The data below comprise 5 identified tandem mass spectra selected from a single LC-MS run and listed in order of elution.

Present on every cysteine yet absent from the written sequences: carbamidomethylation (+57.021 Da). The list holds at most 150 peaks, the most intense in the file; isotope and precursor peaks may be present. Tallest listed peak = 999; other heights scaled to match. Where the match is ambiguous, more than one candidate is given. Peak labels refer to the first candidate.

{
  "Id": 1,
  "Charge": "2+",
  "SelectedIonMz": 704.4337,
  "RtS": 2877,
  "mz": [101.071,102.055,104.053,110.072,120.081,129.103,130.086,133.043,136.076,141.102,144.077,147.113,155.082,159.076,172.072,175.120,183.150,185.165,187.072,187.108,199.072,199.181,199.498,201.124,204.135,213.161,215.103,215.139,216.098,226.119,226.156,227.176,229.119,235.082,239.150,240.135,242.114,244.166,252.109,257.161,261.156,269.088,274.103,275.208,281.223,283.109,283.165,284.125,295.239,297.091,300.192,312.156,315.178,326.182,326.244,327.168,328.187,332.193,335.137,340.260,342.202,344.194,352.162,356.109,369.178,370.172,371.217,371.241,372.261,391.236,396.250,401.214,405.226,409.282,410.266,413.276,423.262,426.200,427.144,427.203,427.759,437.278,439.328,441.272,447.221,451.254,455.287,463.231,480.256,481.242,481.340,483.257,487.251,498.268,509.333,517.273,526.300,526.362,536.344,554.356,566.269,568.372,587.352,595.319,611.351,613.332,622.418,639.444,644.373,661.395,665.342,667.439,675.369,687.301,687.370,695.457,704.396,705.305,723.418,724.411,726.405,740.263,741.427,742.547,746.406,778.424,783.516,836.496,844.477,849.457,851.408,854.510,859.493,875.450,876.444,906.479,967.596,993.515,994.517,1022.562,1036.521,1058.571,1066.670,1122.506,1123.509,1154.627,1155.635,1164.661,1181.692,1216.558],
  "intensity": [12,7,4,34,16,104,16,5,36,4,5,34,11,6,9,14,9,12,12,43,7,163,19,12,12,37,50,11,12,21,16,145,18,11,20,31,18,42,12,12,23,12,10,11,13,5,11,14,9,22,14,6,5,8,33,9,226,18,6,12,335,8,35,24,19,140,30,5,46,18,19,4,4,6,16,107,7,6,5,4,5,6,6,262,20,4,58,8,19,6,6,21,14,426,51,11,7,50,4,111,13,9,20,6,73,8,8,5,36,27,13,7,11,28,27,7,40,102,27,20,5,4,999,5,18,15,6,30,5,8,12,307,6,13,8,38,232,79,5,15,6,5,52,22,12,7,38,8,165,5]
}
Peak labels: y(1) (147.113); y(2) (244.166); y(3) (372.261); y(5) (587.352); y(6) (644.373); y(7) (741.427); y(7)^2+ (371.217); y(8) (854.510); y(8)^2+ (427.759); y(9) (967.596); y(10) (1066.670); y(11) (1181.692); b(2) (227.176); b(3) (342.202); b(4) (441.272); b(5) (554.356); b(6) (667.439); y(1)-H2O (129.103); y(1)-NH3 (130.086); y(2)-H2O (226.156); y(7)-H2O (723.418); y(8)-H2O (836.496); y(11)-NH3 (1164.661); b(4)-H2O (423.262); b(5)-H2O (536.344); a(2) (199.181); a(4) (413.276); a(5) (526.362); a(6) (639.444); internal PG (155.082); internal VL-CO (185.165); internal DV-CO (187.108); internal LD-CO (201.124); internal VL (213.161); internal DV (215.103); internal SQ (216.098); internal LD (229.119); internal PGS (242.114); internal QK (257.161); internal SQK-H2O (326.182); internal VLL (326.244); internal LDV (328.187); internal SQK (344.194); internal PGSQ (370.172); internal GSQK (401.214); internal PGSQK (498.268); internal PGSQKP (595.319); Q immonium (101.071)
Plausible peptides:
#1 LLDVLLPGSQKPK, probability 99%
Intensity explained: 73%

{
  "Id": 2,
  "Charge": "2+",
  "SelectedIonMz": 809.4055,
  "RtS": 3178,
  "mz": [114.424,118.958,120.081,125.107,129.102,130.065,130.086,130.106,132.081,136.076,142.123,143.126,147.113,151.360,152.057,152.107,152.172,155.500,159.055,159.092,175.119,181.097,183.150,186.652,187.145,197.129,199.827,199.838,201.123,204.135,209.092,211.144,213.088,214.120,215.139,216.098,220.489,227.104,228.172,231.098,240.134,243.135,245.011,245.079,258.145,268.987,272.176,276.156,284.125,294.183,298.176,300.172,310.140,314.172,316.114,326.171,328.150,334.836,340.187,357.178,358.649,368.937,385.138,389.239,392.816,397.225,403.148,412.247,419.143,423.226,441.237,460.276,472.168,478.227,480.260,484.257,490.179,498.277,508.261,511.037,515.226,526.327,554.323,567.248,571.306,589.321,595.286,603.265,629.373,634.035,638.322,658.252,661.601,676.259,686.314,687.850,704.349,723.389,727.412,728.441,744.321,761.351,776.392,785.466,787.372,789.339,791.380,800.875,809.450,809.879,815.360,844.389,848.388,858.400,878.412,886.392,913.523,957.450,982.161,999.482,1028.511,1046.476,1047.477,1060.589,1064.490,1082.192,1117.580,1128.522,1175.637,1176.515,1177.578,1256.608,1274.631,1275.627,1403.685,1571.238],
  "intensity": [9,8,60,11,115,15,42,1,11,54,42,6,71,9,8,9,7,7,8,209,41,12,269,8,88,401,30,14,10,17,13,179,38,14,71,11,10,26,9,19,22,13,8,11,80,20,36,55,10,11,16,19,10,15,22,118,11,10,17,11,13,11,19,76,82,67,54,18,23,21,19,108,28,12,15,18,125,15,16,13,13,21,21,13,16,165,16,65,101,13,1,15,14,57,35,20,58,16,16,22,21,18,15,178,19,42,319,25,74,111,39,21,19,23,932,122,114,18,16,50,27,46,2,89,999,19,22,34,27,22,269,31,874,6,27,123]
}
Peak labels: y(1) (147.113); y(2) (276.156); y(3) (389.239); y(4) (460.276); y(5) (589.321); y(6) (704.349); y(7) (791.380); y(8) (878.412); y(9) (1064.490); y(10) (1177.578); y(11) (1274.631); y(12) (1403.685); b(2) (215.139); b(4) (441.237); b(5) (554.323); y(1)-H2O (129.102); y(1)-NH3 (130.086); y(2)-H2O (258.145); y(5)-H2O (571.306); y(9)-H2O (1046.476); y(11)-H2O (1256.608); b(2)-H2O (197.129); b(3)-H2O (326.171); b(4)-H2O (423.226); a(2) (187.145); a(5) (526.327); internal PL-CO (183.150); internal EP-H2O (209.092); internal PL (211.144); internal TE-H2O (213.088); internal EP (227.104); internal TE (231.098); internal IE (243.135); internal DE (245.079); internal LW-CO (272.176); internal LW (300.172); internal TEP-H2O (310.140); internal EAI (314.172); internal DEA (316.114); internal TEP (328.150); internal EPL (340.187); internal PLW (397.225); internal SDEA (403.148); internal SSDE (419.143); internal PLWS (484.257); internal PLWSSD (686.314); W immonium (159.092); y(1)-H2O isotope (130.106); y(9)-H2O isotope (1047.477); y(11) isotope (1275.627)
Plausible peptides:
#1 LTEPLWSSDEAIEK, probability 99%
Intensity explained: 70%

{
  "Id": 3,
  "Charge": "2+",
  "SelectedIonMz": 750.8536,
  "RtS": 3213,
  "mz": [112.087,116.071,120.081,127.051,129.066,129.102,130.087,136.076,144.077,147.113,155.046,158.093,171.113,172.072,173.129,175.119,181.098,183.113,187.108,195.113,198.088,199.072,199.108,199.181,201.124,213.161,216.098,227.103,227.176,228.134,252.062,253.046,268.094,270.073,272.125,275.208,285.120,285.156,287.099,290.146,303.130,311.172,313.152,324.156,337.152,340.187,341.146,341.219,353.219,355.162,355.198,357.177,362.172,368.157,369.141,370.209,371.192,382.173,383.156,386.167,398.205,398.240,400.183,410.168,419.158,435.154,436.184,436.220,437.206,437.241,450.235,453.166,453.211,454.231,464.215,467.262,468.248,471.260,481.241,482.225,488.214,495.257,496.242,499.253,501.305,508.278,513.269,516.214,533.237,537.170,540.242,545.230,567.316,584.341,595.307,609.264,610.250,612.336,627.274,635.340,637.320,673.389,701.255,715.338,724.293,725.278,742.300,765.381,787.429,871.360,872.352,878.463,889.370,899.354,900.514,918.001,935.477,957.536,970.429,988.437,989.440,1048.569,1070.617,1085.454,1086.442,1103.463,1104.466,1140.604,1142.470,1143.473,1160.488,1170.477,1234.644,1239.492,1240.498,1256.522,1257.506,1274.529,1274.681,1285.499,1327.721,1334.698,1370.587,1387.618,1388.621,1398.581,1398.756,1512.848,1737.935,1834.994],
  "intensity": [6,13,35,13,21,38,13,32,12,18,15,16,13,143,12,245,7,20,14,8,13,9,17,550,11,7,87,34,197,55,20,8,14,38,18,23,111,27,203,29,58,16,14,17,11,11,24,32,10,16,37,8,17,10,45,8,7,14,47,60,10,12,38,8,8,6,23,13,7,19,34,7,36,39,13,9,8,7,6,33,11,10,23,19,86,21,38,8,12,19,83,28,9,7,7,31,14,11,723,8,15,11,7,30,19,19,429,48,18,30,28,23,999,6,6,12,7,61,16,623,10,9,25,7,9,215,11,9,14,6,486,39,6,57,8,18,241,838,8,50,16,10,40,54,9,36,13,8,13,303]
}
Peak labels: y(1) (175.119); y(2) (290.146); y(3) (453.211); y(4) (540.242); y(5) (627.274); y(6) (742.300); y(7) (889.370); y(8) (988.437); y(9) (1103.463); y(10) (1160.488); y(11) (1274.529); y(12) (1387.618); b(2) (227.176); b(3) (341.219); b(4) (398.240); b(5) (513.269); b(6) (612.336); y(1)-NH3 (158.093); y(3)-NH3 (436.184); y(5)-H2O (609.264); y(5)-NH3 (610.250); y(6)-H2O (724.293); y(6)-NH3 (725.278); y(7)-H2O (871.360); y(8)-H2O (970.429); y(9)-H2O (1085.454); y(9)-NH3 (1086.442); y(10)-H2O (1142.470); y(11)-H2O (1256.522); y(11)-NH3 (1257.506); y(12)-NH3 (1370.587); b(5)-H2O (495.257); b(5)-NH3 (496.242); b(6)-NH3 (595.307); a(2) (199.181); a(6) (584.341); internal NG-CO (144.077); internal NG (172.072); internal LN (228.134); internal GDV (272.125); internal LNG (285.156); internal NGD (287.099); internal DVF (362.172); internal NGDV (386.167); internal LNGD (400.183); R-NH3 immonium (112.087); F immonium (120.081); Y immonium (136.076); y(8) isotope (989.440); y(9) isotope (1104.466); y(10)-H2O isotope (1143.473); y(12) isotope (1388.621)
Plausible peptides:
#1 LLNGDVFDSSYDR, probability 99%
Intensity explained: 75%
Probable co-eluting peptide: TNSLPPELAEQIGLNATPEKK, 3+, precursor 750.74. Ions: y(1) (147.113); b(2) (216.098); y(2) (275.208); b(3) (303.130); y(4) (501.305); y(6) (673.389); y(7) (787.429); y(8) (900.514); y(9) (957.536); y(10) (1070.617); y(12) (1327.721); y(13) (1398.756); y(16) (1737.935); y(17) (1834.994)

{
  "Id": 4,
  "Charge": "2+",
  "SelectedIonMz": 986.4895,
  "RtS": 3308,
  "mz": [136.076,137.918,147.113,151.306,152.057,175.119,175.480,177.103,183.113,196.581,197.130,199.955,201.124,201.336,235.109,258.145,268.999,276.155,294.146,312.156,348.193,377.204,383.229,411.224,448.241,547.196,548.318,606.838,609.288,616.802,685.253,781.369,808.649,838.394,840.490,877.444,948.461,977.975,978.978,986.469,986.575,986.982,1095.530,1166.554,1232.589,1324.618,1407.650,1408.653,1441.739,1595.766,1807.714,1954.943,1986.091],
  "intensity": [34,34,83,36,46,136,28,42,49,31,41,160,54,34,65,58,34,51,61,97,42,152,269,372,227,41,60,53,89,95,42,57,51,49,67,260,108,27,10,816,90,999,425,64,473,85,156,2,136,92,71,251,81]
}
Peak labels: y(1) (147.113); y(2) (276.155); y(3) (377.204); y(4) (448.241); y(9) (948.461); y(10) (1095.530); y(11) (1232.589); y(11)^2+ (616.802); y(14)^2+ (781.369); b(3) (312.156); b(4) (411.224); b(8) (877.444); b(12) (1324.618); b(15) (1595.766); y(2)-H2O (258.145); b(3)-H2O (294.146); b(6)-H2O (609.288); b(13)-H2O (1407.650); a(4) (383.229); prec-NH3^2+ (977.975); internal TV-H2O (183.113); internal TV (201.124); b(13)-H2O isotope (1408.653)
Plausible peptides:
#1 [Gln->pyro-Glu]-QTVVSEIHFEGNTVATEK, probability 99%
Intensity explained: 48%

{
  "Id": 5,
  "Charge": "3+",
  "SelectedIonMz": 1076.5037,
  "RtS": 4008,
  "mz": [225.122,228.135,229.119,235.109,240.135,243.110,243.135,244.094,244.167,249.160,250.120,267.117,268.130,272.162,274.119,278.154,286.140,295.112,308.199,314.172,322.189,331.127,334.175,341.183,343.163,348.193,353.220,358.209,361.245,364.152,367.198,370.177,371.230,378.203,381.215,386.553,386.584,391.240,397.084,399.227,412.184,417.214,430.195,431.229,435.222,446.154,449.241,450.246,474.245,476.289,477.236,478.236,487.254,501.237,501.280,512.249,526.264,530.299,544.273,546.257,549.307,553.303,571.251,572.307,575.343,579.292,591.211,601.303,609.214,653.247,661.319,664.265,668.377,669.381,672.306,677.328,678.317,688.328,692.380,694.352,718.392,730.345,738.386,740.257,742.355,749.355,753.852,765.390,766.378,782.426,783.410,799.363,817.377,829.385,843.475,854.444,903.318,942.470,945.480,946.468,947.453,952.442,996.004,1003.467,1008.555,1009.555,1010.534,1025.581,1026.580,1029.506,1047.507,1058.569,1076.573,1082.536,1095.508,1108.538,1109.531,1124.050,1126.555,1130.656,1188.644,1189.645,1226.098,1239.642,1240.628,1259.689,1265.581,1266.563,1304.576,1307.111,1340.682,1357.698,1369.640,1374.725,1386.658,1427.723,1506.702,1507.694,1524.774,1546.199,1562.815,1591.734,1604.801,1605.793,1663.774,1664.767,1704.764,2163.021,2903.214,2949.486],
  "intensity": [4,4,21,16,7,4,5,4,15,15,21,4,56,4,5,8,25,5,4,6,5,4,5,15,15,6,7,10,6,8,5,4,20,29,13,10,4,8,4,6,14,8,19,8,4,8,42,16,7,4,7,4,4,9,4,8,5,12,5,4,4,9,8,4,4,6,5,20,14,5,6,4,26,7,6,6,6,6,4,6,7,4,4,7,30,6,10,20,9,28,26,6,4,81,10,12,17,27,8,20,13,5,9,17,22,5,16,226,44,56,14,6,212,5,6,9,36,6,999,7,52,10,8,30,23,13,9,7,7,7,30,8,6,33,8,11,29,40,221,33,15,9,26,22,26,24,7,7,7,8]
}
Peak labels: y(2) (322.189); y(4) (579.292); y(5) (742.355); y(6) (829.385); y(7) (942.470); y(8) (1029.506); y(9) (1126.555); y(10) (1239.642); y(11) (1340.682); y(12) (1427.723); y(13) (1524.774); b(5) (487.254); b(7) (688.328); b(10) (1095.508); y(9)-H2O (1108.538); y(9)-NH3 (1109.531); b(3)-H2O (240.135); b(4)-H2O (341.183); b(8)-H2O (783.410); b(9)-H2O (946.468); b(9)-NH3 (947.453); internal QN (243.110); internal GGE (244.094); internal YM-CO (267.117); internal PST-H2O (268.130); internal PST (286.140); internal YM (295.112); internal SGGE (331.127); internal PSTI (399.227)
Plausible peptides:
#1 ASVTQNSIYMYDSGGEPSTIPSLSYEQFR, probability 90%
Intensity explained: 49%

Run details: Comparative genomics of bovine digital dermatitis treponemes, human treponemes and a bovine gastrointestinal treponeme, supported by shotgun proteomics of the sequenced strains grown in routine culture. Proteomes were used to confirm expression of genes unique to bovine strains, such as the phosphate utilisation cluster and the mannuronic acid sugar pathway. Sample details: organism: Treponema phagedenis; material: cell pellet. Digestion of the proteins employed trypsin. The mass spectrometer used for acquisition was Q Exactive.